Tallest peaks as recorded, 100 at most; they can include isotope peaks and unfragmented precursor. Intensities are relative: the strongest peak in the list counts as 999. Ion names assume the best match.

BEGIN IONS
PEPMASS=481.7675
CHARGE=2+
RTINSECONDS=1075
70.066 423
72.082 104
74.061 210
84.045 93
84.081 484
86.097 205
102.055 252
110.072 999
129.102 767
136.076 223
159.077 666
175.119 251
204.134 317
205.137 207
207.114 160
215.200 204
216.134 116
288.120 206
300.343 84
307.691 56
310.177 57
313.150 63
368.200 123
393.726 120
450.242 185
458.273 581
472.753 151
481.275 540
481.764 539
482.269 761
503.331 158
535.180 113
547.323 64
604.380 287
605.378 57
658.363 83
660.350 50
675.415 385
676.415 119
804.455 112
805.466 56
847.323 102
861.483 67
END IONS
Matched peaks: 503.331 y4, 604.380 y5, 675.415 y6, 804.455 y7, 861.483 y8, 159.077 b2, 288.120 b3, 129.102 y1-18, 393.726 y7-18^2, 74.061 a1, 481.764 precursor^2, 458.273 TSLR internal, 84.045 Imm-E-18, 84.081 Imm-K-17, 86.097 Imm-L/I, 102.055 Imm-E, 605.378 y5+i, 676.415 y6+i
Suggested sequence: TGEATSLRK - 0.99
Modified residues: none
Matched intensity: 49%
Cleavages seen: 5 of 8
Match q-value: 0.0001
Protein match: DBF4-type zinc finger-containing protein 2 homolog (Zdbf2, Q5SS00)
Protein positions: 1704-1712
Organism: Mus musculus
Observed mass: 961.520 Da
Residues the ladder does not order: S6-K9

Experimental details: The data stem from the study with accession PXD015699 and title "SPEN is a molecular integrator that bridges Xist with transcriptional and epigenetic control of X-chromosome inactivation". Source organism: Mus musculus. Peptides were produced with trypsin as the protease. MS instrument: Q Exactive HF-X | fragmentation: HCD.